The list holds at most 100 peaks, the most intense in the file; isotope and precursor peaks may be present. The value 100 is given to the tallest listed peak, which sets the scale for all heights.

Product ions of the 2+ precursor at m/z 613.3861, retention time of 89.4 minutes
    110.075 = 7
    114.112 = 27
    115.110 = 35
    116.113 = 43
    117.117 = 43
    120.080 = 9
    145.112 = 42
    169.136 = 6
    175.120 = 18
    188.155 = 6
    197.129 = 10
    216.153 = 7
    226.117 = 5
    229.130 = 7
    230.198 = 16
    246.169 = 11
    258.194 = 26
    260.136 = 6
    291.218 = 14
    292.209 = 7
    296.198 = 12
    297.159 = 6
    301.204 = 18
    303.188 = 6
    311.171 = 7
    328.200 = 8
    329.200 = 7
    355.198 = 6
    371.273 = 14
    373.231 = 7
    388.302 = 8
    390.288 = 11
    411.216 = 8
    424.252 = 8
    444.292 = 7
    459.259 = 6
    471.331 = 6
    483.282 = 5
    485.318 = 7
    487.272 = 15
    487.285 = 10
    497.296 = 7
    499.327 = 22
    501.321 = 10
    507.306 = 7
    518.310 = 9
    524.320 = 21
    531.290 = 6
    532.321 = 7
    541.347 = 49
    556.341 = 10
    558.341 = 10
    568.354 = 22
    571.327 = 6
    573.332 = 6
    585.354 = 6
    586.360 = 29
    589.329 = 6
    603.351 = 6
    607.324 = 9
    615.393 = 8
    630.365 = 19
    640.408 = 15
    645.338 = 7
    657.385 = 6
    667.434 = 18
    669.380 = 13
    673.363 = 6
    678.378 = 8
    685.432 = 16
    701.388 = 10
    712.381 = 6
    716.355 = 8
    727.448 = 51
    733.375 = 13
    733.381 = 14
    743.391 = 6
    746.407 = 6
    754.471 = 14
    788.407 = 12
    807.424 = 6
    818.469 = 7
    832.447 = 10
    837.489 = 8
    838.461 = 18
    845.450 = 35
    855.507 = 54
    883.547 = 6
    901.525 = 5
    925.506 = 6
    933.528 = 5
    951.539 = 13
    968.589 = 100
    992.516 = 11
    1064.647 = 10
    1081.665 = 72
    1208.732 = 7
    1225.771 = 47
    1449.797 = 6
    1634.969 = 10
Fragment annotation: 175.120 (y1); 444.292 (y4); 541.347 (y5); 640.408 (y6); 727.448 (y7); 855.507 (y8); 968.589 (y9); 258.194 (b1); 371.273 (b2); 499.327 (b3); 586.360 (b4); 685.432 (b5); 229.130 (y2-NH3); 328.200 (y3-NH3); 524.320 (y5-NH3); 837.489 (y8-H2O); 838.461 (y8-NH3); 568.354 (b4-H2O); 667.434 (b5-H2O); 230.198 (a1); 1225.771 (prec); 296.198 (internal VPV); 114.112 (tag reporter); 115.110 (tag reporter); 116.113 (tag reporter); 117.117 (tag reporter)
Possible peptides:
1. [iTRAQ4plex]-ILQSVPVVAR - 99%
Chemical formula: C53[13C]3H100N15[15N]O14; Precursor error: -8.1 ppm; Backbone bonds with an ion: 7 of 9; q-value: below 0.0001; Taxon: Acidithiobacillus ferrooxidans; Neutral mass: 1224.758 Da; Residues the ladder does not order: V7-A9

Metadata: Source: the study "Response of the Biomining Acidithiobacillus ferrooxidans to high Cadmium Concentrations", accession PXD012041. organism=Acidithiobacillus ferrooxidans ATCC 53993. Conditions of this sample: strain: ATCC 53993; material: cells; itraq mix: control (114), adapted to 100 mM CdSO4 (115), 60 min shock in 75 mM CdSO4 (116). The protease used was trypsin. Spectra were acquired on TripleTOF 5600.